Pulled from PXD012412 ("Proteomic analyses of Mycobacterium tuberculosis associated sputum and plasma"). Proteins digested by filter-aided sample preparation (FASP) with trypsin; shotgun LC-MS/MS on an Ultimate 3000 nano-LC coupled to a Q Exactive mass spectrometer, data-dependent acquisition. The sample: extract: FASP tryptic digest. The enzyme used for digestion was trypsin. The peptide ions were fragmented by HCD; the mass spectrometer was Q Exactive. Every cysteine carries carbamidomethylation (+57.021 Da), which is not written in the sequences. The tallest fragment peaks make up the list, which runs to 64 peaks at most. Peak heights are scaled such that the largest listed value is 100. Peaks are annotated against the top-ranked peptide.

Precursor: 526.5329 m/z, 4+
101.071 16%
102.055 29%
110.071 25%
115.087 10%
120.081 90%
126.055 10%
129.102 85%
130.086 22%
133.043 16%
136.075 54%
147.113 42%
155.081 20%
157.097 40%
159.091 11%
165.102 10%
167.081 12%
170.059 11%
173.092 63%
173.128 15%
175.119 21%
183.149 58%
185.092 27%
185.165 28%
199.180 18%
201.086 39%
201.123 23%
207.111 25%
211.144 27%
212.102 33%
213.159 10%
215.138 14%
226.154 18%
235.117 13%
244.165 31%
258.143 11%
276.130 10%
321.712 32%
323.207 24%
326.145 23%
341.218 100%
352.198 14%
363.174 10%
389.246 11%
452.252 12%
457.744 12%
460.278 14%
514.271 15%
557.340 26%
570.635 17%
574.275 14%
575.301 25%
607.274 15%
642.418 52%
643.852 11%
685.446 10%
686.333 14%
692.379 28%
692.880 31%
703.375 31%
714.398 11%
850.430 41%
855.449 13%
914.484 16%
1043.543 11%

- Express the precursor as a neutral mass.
  2102.102 Da, found by subtracting 1.00728 from the m/z and multiplying the difference by 4.

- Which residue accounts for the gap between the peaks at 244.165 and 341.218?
  The observed gap, 97.053, agrees with the residue mass of proline (P), 97.053.

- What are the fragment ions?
  147.113	y1+
244.165	y2+
341.218	y3+
352.198	y6++
457.744	y8++
692.379	y12++
211.144	b2+
643.852	b12++
129.102	y1-H2O+
130.086	y1-NH3+
226.154	y2-H2O+
323.207	y3-H2O+
452.252	y4-NH3+
183.149	a2+
326.145	int. PNN
363.174	int. PHQ
574.275	int. PNPHQ
101.071	Imm-Q
110.071	Imm-H
120.081	Imm-F
692.880	y12++ 13C

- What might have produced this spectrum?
  LPPSPNNPPKFPNPHQPPK
Reliability: 99%
Runners-up: none

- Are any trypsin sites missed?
  Count: 1. Location: after K10.